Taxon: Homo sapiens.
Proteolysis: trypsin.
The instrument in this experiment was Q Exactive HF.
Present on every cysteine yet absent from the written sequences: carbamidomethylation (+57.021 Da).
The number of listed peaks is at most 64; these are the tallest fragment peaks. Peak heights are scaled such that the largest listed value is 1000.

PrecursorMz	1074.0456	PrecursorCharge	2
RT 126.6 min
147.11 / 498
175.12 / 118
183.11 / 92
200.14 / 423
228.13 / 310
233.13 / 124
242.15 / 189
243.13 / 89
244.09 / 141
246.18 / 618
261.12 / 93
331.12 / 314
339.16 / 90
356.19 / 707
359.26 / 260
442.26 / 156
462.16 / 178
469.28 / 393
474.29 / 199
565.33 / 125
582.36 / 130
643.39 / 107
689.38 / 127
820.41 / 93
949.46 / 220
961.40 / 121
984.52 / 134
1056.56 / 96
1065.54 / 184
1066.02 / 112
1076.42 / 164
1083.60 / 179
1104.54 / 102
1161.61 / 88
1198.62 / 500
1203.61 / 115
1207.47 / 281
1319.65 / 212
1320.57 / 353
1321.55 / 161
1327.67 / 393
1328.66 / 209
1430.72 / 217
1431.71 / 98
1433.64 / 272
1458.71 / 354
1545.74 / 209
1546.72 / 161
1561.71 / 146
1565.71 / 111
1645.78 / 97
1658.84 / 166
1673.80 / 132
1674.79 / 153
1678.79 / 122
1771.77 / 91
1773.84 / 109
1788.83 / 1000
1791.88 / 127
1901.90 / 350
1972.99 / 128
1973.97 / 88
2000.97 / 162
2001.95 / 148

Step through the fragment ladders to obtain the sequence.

The neutral mass calculated from the precursor m/z 1074.0456 and charge 2+ is 2146.077 Da.

In the y series, reading runs from the C-terminus and begins at water plus a proton (19.018):
y1 147.11: +128.09 = K
y2 246.18: +99.07 = V
y3 359.26: +113.08 = L/I
y4 474.29: +115.03 = D
y6 689.38: +215.09 = a gap consistent with N + T, or Q + S
y7 820.41: +131.03 = M
y8 949.46: +129.05 = E
y 1319.65: +370.19 = a stretch that the mass alone does not identify
y 1565.71: +246.06 = a gap consistent with D + M
y 1678.79: +113.08 = L/I
y 1791.88: +113.09 = L/I
The last y ion falls 355.20 short of MH+, which corresponds to a stretch that the mass alone does not identify

The b ladder begins at 1.007 (a proton) and is read from the N-terminus:
b2 228.13: +227.12 = a gap consistent with A + R, or L/I + N, or Q + V
b3 356.19: +128.06 = Q
b4 469.28: +113.09 = L/I
b5 582.36: +113.08 = L/I
b 984.52: +402.16 = a stretch that the mass alone does not identify
b 1083.60: +99.08 = V
b 1198.62: +115.02 = D
b 1327.67: +129.05 = E
b 1458.71: +131.04 = M
b 1545.74: +87.03 = S
b 1673.80: +128.06 = Q
b 1788.83: +115.03 = D
b 1901.90: +113.07 = L/I
b 2000.97: +99.07 = V
The last b ion falls 128.10 short of MH+ minus water, which corresponds to K

From b 984.52, y 1319.65 and the neutral mass: 156.08 = R

So far the sequence reads {227.12}QLL{246.06}RVDEMSQDLVK, with masses in place of the unread parts. Each L may be isoleucine.

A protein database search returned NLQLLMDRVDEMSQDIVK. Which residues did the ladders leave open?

The gap of 227.12 is NL, calculated 227.127.
The gap of 246.06 is MD, calculated 246.067.
The whole peptide comes to 2146.076 Da, against 2146.077 measured.

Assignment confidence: 0.99
Fragment matches: b15 = 1788.83; b3 = 356.19; y2 = 246.18; b10 = 1198.62; y1 = 147.11; a2 = 200.14; b11 = 1327.67; b4 = 469.28; b12 = 1458.71; b16 = 1901.90; internal SQD = 331.12; b2 = 228.13; y3 = 359.26; y8 = 949.46; y11 = 1319.65; b13 = 1545.74; y4 = 474.29; internal LQ = 242.15; parent-NH3 2+ = 1065.54; b9 = 1083.60; internal MSQD = 462.16; b17 = 2000.97; b14 M+1 = 1674.79; internal QD = 244.09; b8 = 984.52; b14 = 1673.80; b5 = 582.36; y6 = 689.38; y15 = 1791.88; b5-NH3 = 565.33; y14 = 1678.79; y13 = 1565.71; y7 = 820.41; b15-NH3 = 1771.77; b3-NH3 = 339.16